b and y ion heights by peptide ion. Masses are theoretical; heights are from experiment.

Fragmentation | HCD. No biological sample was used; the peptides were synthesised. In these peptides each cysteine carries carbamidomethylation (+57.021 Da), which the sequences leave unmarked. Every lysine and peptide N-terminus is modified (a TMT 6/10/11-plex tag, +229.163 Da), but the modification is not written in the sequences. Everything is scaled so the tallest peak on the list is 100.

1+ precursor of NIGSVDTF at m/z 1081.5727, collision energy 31
267.1339 1 y2
344.2131 82 b1
457.2972 48 b2
514.3187 36 b3
601.3507 68 b4
700.4191 27 b5
738.3668 1 y7
815.4460 100 b6
916.4937 17 b7

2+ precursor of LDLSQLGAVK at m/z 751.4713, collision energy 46
343.2543 21 b1
376.2757 28 y1
458.2812 100 b2
475.3441 11 y2
546.3813 5 y3
571.3653 19 b3
603.4027 12 y4
658.3973 20 b4
716.4868 4 y5
786.4559 16 b5
899.5400 5 b6
931.5774 2 y7
956.5614 8 b7
1027.5985 2 b8

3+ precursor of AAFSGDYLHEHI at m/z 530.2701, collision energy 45
132.1019 5 y1
268.1348 5 y4²⁺
269.1608 44 y2
301.2073 42 b1
324.6768 1 y5²⁺
372.2444 100 b2
398.2034 7 y3
519.3129 40 b3
535.2623 11 y4
606.3448 12 b4
648.3464 4 y5
663.3663 10 b5
778.3933 54 b6
941.4566 8 b7
1054.5406 4 b8

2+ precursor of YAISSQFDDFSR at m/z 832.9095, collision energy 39
175.1190 41 y1
262.1510 10 y2
393.2336 61 b1
409.2194 100 y3
464.2707 72 b2
524.2463 62 y4
577.3547 36 b3
639.2733 6 y5
664.3867 19 b4
751.4188 10 b5
786.3417 4 y6
879.4774 10 b6
914.4003 2 y7
1001.4323 5 y8
1088.4644 11 y9
1141.5728 5 b8
1201.5483 7 y10
1256.5996 8 b9
1272.5854 8 y11
1490.7001 2 b11

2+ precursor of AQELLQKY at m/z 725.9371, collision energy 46
301.2073 45 b1
429.2659 47 b2
539.3391 17 y2
558.3085 100 b3
667.3976 9 y3
671.3926 43 b4
780.4817 6 y4
784.4766 15 b5
893.5658 2 y5
912.5352 6 b6
1022.6083 1 y6